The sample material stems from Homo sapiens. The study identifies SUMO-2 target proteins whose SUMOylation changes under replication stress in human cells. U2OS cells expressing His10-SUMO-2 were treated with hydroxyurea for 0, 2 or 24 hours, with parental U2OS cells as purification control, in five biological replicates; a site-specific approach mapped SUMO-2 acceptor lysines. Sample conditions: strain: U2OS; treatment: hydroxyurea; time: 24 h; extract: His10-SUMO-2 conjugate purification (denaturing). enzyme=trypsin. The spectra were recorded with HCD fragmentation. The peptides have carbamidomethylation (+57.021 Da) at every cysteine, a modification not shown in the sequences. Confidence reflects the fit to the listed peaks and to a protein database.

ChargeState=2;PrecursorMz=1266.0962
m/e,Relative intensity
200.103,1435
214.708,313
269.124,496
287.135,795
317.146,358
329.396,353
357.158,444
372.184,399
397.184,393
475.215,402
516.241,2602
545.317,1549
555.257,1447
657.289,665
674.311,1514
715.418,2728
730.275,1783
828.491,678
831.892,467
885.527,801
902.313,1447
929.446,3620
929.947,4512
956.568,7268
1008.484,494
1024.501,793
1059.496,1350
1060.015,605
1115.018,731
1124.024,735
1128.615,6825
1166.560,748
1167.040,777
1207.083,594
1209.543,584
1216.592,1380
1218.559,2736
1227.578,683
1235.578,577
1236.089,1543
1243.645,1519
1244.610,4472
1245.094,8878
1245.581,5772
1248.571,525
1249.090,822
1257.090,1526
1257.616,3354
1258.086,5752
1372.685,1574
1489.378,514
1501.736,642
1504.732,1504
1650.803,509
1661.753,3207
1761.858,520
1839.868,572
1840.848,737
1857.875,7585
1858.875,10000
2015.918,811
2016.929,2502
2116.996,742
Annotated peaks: y5 at 545.317, y7 at 715.418, y9 at 885.527, y10 at 956.568, y12 at 1128.615, y13 at 1243.645, y14 at 1372.685, y15 at 1501.736, y16 at 1661.753, y18 at 1857.875, y18 2+ at 929.446, y20 2+ at 1008.484, y21 at 2116.996, y23 2+ at 1166.560, b2 at 200.103, b3 at 287.135, b5 at 516.241, b7 at 674.311, y4-NH3 at 372.184, y18-H2O at 1839.868, y18-NH3 at 1840.848, y24-H2O 2+ at 1207.083, b3-H2O at 269.124, b4-H2O at 397.184, b6-H2O at 555.257, b7-NH3 at 657.289, parent-H2O 2+ at 1257.090, int. SQT at 317.146, int. PVC at 357.158, int. PVCEED at 730.275, y18 2+ M+1 at 929.947, y18 M+1 at 1858.875
Top candidate: [Carbamyl]-GVSQTGTPVCEEDGDAGLGIRQGGK
Est. probability: 99%
Theoretical neutral mass: 2530.1718 Da
Mass error: +2.4 ppm
Taxon: Homo sapiens
Precursor neutral mass: 2530.178 Da